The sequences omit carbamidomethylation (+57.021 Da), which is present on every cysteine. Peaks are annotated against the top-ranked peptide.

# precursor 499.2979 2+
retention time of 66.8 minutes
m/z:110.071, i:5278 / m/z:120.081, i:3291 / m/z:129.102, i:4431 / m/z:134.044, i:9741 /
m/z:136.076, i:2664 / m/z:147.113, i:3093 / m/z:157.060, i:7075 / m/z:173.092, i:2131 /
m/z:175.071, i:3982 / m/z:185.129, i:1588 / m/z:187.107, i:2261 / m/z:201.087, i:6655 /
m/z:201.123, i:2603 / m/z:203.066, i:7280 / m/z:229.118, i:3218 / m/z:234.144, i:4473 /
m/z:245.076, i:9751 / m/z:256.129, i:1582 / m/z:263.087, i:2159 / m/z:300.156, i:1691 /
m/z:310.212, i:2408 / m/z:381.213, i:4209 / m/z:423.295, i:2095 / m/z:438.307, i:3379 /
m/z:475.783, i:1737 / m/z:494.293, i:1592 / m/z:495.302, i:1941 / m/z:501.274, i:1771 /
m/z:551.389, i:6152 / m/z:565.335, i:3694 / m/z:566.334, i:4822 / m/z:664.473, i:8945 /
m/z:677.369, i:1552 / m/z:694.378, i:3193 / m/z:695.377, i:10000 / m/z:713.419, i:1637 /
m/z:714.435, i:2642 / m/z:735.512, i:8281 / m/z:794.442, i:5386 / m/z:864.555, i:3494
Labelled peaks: 134.044: y1, 263.087: y2, 438.307: b4, 551.389: b5, 664.473: b6, 735.512: b7, 864.555: b8, 245.076: y2-18, 310.212: PLV internal, 423.295: PLVI internal
Proposed peptide: KPLVIIAED
How sure: 99%
Mods: none
Elemental formula: C46H80N10O14
Explained intensity: 34%
Bonds covered: 5 of 8
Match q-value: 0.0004
Neutral mass: 996.581 Da
Termini: one end was not made by the enzyme

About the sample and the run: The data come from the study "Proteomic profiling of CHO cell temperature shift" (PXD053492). Sample from Cricetulus griseus. Sample details: strain: CHO-K1 (monoclonal antibody producing); material: cells; medium: SFM-II; treatment: temperature shift to 31 °C. For digestion, trypsin was used. The fragmentation method was HCD, and the measurements were made on Orbitrap Eclipse.